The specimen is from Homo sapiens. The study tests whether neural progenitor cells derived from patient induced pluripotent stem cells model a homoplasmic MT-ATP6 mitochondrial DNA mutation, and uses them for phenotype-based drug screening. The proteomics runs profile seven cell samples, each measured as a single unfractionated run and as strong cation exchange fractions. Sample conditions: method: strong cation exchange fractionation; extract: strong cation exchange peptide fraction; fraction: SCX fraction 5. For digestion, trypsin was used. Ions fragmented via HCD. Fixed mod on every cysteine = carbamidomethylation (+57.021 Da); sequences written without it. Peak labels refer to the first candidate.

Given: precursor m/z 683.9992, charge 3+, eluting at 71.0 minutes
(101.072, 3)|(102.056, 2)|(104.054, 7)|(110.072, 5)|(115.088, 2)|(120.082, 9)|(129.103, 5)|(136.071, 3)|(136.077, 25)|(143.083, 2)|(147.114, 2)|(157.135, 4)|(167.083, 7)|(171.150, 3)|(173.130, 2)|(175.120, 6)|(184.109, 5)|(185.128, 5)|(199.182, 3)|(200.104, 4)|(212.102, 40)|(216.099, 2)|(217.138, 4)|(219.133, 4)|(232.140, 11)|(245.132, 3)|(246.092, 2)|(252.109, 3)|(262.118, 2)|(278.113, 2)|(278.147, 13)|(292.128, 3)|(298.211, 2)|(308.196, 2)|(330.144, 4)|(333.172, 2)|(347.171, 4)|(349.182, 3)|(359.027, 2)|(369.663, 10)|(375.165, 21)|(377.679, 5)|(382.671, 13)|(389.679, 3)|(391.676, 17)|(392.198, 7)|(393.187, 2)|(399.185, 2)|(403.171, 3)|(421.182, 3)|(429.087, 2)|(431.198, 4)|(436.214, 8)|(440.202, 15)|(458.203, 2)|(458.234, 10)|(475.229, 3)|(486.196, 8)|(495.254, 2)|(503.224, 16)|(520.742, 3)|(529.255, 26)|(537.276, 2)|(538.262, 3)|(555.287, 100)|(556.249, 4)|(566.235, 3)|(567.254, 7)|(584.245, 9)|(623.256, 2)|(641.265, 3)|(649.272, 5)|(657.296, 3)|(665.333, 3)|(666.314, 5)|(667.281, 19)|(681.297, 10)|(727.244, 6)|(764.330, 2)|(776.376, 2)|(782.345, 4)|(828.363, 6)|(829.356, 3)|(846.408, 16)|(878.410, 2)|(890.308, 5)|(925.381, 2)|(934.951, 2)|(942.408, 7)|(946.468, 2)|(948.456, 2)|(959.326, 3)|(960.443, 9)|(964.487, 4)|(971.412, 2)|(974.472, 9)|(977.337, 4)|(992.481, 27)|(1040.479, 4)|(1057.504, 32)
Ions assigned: 175.12: y(1) +R | 232.14: y(2) +G | 458.23: y(4) +PE | 555.29: y(5) +P | 278.15: y(5)(2+) | 846.41: y(7) +YQ | 960.44: y(8) +N | 1057.50: y(9) +P | 529.26: y(9)(2+) | 421.18: b(4) | 584.25: b(5) +Y | 782.35: b(7) +TP | 391.68: b(7)(2+) | 440.20: b(8)(2+) +P | 992.48: b(9) +I | 537.28: y(5)-18 | 538.26: y(5)-17 | 665.33: y(6)-18 | 666.31: y(6)-17 | 333.17: y(6)-18(2+) | 1040.48: y(9)-17 | 520.74: y(9)-17(2+) | 403.17: b(4)-18 | 566.24: b(5)-18 | 667.28: b(6)-18 | 764.33: b(7)-18 | 382.67: b(7)-18(2+) | 431.20: b(8)-18(2+) | 974.47: b(9)-18 | 102.06: a(1) | 393.19: a(4) | 556.25: a(5) | 964.49: a(9) | 184.11: PN-28 internal | 212.10: PN internal | 278.11: NY internal | 292.13: YQ internal | 308.20: PPI internal | 375.17: PNY internal | 503.22: PNYQ internal | 101.07: imm(Q) | 110.07: imm(H) | 136.08: imm(Y)
Best match: EGPHYTPPIPNYQPPEGR picked at isotope +1 (confidence 0.90)
PTMs: none; Monoisotopic mass: 2047.9752 Da; Explained intensity: 69%; Backbone bonds with an ion: 11 of 17; Protein match: Large ribosomal subunit protein mL40 (MRPL40, Q9NQ50); Residues: 174-191; Protein's organism: Homo sapiens; Measured neutral mass: 2048.976 Da (M+1 peak)